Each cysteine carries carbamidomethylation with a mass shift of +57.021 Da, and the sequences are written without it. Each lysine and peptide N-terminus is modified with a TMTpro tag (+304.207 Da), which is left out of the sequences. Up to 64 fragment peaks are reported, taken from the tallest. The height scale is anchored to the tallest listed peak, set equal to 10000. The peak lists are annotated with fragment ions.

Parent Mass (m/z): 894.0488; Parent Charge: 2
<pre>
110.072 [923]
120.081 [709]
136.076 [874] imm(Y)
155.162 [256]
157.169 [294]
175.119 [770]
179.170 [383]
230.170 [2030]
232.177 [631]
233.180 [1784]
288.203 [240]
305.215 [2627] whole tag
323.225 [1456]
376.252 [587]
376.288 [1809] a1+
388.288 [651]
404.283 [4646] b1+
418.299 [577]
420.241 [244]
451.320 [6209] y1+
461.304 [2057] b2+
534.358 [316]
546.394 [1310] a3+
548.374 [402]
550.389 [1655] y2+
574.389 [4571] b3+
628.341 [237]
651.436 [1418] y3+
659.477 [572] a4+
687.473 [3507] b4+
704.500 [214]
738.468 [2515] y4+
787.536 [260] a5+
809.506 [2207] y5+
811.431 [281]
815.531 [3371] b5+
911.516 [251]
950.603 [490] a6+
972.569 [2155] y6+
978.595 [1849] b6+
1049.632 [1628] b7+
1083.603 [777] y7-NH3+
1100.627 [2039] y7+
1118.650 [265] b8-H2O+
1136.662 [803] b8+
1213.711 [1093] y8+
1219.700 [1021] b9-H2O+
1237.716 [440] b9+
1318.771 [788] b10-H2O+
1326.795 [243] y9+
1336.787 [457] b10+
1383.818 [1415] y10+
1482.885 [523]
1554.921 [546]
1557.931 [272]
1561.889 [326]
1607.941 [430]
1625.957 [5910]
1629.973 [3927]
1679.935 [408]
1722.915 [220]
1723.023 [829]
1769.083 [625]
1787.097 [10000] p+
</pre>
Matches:
- VGLIQYASTVK [99%]
PTMs: only the fixed ones; Molecular formula: C70[13C]14H141N15[15N]4O22; Monoisotopic mass: 1786.0850 Da; Precursor mass error: -1.1 ppm; Explained intensity: 70%; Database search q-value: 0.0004; Source protein: Matrilin-2 (MATN2, A0A9F2R6L1); Order not shown by the fragments: none

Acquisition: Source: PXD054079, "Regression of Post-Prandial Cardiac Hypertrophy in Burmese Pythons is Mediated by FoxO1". In terms of species, the sample is from Python bivittatus. Experimental condition: material: heart ventricle tissue; mixed: pooled feeding timepoints (TMT multiplex). Digest: trypsin. The measurements were made on Q Exactive HF-X. Where isotope peaks gave a fragment's charge, it was converted to its singly charged m/z.